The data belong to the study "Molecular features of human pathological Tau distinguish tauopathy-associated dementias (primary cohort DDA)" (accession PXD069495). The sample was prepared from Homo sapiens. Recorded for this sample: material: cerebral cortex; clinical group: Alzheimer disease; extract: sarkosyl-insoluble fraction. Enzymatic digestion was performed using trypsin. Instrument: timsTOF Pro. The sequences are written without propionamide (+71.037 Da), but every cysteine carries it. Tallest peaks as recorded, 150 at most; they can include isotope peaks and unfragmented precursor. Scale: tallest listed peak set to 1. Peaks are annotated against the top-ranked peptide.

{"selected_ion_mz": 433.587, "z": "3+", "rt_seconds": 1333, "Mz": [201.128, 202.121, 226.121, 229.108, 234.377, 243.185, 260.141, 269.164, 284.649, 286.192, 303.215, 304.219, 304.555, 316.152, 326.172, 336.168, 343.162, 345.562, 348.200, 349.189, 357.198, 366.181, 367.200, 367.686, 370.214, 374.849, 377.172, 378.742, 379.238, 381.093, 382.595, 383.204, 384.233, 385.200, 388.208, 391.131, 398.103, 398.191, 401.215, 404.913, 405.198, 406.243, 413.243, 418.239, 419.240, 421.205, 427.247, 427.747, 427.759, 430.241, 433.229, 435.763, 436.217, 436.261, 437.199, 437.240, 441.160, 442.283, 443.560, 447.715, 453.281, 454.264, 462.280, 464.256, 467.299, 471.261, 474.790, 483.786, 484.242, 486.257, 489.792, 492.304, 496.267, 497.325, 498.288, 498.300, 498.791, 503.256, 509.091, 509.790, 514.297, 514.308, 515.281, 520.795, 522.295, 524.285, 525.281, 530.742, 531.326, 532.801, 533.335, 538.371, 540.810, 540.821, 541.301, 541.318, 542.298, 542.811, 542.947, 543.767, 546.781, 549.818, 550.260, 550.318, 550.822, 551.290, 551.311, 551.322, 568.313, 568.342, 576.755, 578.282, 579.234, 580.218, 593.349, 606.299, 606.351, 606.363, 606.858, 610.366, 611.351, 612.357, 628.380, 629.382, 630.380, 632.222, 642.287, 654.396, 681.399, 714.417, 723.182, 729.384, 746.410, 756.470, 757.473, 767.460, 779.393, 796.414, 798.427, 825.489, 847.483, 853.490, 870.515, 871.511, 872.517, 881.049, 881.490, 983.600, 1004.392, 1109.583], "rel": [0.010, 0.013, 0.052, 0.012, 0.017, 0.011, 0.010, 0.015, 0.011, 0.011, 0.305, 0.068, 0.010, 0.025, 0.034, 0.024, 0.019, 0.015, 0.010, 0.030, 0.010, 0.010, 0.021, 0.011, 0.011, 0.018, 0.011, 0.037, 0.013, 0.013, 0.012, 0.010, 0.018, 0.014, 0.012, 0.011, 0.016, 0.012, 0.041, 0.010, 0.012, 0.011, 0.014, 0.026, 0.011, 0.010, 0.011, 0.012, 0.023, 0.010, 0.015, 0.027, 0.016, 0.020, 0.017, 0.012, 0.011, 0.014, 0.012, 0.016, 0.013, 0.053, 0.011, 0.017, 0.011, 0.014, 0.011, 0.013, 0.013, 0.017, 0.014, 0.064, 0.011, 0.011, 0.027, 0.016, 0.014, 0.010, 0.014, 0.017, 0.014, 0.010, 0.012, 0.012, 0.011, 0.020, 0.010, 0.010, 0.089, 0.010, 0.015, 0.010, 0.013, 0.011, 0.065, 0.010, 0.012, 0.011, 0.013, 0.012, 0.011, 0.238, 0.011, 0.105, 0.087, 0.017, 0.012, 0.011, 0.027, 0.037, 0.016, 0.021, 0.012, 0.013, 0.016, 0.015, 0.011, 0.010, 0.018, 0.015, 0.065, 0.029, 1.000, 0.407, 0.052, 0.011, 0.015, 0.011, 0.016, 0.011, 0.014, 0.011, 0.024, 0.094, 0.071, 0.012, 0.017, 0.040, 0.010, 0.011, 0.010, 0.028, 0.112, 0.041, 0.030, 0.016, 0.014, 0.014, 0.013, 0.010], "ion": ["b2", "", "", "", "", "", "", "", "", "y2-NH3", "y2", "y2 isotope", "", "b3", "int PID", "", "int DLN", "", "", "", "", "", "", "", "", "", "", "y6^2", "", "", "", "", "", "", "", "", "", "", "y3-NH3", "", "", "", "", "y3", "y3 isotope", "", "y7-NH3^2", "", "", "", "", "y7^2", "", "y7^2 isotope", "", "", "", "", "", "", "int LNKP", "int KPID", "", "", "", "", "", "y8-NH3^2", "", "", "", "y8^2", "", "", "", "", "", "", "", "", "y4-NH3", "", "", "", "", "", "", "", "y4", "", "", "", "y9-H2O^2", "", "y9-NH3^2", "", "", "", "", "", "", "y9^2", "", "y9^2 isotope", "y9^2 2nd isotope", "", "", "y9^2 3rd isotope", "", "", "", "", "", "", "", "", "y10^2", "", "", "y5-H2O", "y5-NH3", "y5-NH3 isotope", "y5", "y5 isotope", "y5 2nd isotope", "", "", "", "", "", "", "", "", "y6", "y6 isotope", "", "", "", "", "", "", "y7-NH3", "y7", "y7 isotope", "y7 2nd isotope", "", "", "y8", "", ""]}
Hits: {"SIDLNKPIDKR": 0.99}
Molecular formula: C56H99N17O18
Theoretical neutral mass: 1297.7354 Da
Matched intensity: 68%
Cleavages seen: 9 of 10
Protein: Dystrophia myotonica WD repeat-containing protein (DMWD, Q09019)
Protein positions: 148-158